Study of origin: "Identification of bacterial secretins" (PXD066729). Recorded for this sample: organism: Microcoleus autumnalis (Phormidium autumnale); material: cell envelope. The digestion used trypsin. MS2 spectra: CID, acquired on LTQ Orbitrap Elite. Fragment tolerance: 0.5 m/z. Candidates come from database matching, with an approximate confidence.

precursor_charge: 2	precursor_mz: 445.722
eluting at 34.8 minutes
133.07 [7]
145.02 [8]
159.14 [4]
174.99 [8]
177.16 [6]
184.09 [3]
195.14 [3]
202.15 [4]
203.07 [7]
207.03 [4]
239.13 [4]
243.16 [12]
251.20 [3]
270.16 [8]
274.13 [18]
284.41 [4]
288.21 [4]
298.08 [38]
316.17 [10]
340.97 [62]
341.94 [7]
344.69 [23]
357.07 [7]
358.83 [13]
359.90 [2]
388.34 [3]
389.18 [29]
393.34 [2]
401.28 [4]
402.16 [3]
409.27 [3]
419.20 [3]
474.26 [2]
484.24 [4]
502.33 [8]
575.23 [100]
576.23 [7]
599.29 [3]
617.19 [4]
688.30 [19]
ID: DSLWDVR
Est. probability: 0.99
Also possible: n/a
Mods: none; Elemental formula: C39H59N11O13; Matched intensity: 59%; Cleavages seen: 4 of 6; Residues whose order the peaks leave open: D1-S2, V6-R7
Annotated peaks: 159.14 [immonium W]; 203.07 [b2]; 274.13 [y2]; 298.08 [b3-H2O]; 316.17 [b3]; 344.69 [y5++]; 389.18 [y3]; 484.24 [b4-H2O]; 502.33 [b4]; 575.23 [y4]; 576.23 [y4 isotope]; 599.29 [b5-H2O]; 617.19 [b5]; 688.30 [y5]